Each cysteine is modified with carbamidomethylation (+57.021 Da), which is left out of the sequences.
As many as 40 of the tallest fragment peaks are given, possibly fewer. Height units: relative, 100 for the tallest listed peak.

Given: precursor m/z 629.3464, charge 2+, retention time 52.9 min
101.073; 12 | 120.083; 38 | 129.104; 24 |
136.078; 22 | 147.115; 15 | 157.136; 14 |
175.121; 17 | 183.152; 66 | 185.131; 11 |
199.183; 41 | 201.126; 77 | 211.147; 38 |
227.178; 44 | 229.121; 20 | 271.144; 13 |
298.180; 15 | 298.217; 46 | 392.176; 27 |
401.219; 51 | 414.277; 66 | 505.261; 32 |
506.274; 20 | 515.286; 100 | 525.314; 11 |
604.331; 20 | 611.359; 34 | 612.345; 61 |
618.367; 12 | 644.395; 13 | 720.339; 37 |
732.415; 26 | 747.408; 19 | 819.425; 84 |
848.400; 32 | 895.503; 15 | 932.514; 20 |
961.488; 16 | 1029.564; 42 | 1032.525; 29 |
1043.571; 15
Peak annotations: 175.121 [y1+], 392.176 [y3+], 505.261 [y4+], 604.331 [y5+], 819.425 [y7+], 932.514 [y8+], 1029.564 [y9+], 515.286 [y9++], 229.121 [b2+], 201.126 [a2+], 298.180 [a3+], 101.073 [imm(Q)]
Interpretation: DIPLSQVIGCR
Reliability: 0.99
Alternative assignments: nothing close
Modifications: only the fixed ones
Calculated monoisotopic mass: 1256.6547 Da
Mass error: +18.7 ppm
Share of listed intensity explained: 36%
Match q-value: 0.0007
Protein: DNA polymerase III PolC-type (polC, A0AAW9JNV0)
Protein positions: 1205-1215
Taxon: Carnobacterium maltaromaticum
Precursor neutral mass: 1256.678 Da

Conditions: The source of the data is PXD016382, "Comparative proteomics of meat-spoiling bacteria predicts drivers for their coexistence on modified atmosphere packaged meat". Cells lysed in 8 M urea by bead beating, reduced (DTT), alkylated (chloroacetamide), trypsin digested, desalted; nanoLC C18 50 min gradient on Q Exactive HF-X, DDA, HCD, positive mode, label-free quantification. Conditions of this sample: material: bacterial cells; medium: meat simulation medium; time: exponential growth phase. Digested with trypsin. Note that the data were acquired on Q Exactive HF-X with HCD fragmentation.